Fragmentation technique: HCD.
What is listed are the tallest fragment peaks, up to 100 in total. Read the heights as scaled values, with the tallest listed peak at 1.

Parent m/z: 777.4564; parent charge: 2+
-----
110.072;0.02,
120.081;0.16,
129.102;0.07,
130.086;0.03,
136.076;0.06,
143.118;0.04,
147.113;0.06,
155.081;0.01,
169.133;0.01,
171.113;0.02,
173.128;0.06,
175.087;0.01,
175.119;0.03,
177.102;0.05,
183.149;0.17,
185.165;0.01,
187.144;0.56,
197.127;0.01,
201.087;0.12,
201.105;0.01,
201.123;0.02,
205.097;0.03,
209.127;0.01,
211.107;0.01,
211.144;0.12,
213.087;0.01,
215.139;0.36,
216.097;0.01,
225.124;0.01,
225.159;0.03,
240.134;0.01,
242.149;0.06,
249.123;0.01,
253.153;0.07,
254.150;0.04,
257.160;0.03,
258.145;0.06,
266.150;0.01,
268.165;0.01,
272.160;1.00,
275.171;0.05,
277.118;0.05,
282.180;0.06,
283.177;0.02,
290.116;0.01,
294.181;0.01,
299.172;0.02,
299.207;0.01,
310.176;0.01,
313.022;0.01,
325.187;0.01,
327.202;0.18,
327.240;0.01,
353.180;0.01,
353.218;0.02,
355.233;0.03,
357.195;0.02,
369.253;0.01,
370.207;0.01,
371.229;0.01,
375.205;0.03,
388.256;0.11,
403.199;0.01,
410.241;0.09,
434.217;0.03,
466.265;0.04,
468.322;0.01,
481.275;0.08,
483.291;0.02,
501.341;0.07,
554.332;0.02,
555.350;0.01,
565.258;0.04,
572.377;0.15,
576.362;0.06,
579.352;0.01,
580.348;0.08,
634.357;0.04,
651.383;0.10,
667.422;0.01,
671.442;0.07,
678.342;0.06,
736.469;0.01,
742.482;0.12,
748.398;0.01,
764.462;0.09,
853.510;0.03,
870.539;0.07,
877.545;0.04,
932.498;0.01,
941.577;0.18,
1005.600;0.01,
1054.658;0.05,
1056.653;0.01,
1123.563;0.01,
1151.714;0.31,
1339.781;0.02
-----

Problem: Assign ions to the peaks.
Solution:
ion	m/z
y1-H2O	129.102
y1-NH3	130.086
internal-LG-CO	143.118
y1	147.113
internal-LG	171.113
internal-PL-CO	183.149
a2	187.144
b2-H2O	197.127
internal-PL	211.144
b2	215.139
internal-LQ	242.149
b3-H2O	254.150
y2-H2O	257.160
y2-NH3	258.145
b3	272.160
y2	275.171
internal-PLA	282.180
internal-QAV	299.172
internal-ILQ	355.233
internal-AQAV	370.207
y3-NH3	371.229
a4	375.205
y3	388.256
b4	403.199
internal-PLAQ	410.241
internal-PLAQA	481.275
y4	501.341
y5-NH3	555.350
y5	572.377
y11^2	576.362
internal-PLAQAV	580.348
y6	671.442
y7	742.482
y8-NH3	853.510
y8	870.539
y9	941.577
y10	1054.658
y11	1151.714
y13	1339.781

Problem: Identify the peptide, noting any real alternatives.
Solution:
- TLGMPLAQAVAILQK, 99%

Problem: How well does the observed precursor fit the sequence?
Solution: Compared with the calculated m/z (777.4578), the error amounts to -1.8 ppm.

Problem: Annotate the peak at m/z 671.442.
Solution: The identity of the m/z 671.442 peak is y6: the last 6 residues (VAILQK), charge 1+.

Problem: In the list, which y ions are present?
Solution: y1, y2, y3, y4, y5, y6, y7, y8, y9, y10, y11 and y13.

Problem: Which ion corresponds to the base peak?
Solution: m/z 272.160 is due to b3, that is, the first 3 residues (TLG), charge 1+.